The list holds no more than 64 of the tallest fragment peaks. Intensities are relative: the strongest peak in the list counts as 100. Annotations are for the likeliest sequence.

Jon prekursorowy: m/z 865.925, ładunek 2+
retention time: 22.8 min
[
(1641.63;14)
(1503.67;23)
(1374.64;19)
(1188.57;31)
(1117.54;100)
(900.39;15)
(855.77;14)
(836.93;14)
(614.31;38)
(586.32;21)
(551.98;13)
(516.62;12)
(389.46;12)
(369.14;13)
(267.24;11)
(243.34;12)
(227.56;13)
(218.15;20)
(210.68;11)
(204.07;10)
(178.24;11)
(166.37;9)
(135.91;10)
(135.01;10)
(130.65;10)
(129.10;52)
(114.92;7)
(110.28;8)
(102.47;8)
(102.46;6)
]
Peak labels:
m/z 218.15: y2 +AK
m/z 1117.54: y11
m/z 1188.57: y12 +A
m/z 1374.64: y14 +GE
m/z 1503.67: y15 +E
m/z 614.31: b6
m/z 129.10: y1-H2O
m/z 586.32: a6
Best candidate: KVEGEAPATETAAEEAK
Est. probability: 90%
PTMs: none
Monoisotopic mass: 1729.8370 Da
Bonds covered: 5 of 16
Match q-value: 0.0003
Organism: Prevotella intermedia

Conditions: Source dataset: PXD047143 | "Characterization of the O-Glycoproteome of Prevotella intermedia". Species of origin: Prevotella intermedia ATCC 25611 = DSM 20706. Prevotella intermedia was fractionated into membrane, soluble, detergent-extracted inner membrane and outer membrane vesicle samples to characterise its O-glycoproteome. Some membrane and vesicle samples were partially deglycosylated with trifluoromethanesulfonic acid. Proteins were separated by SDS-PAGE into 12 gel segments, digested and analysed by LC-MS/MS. Conditions of this sample: strain: ATCC 25611. Digest: trypsin. Source instrument: Orbitrap Fusion Lumos.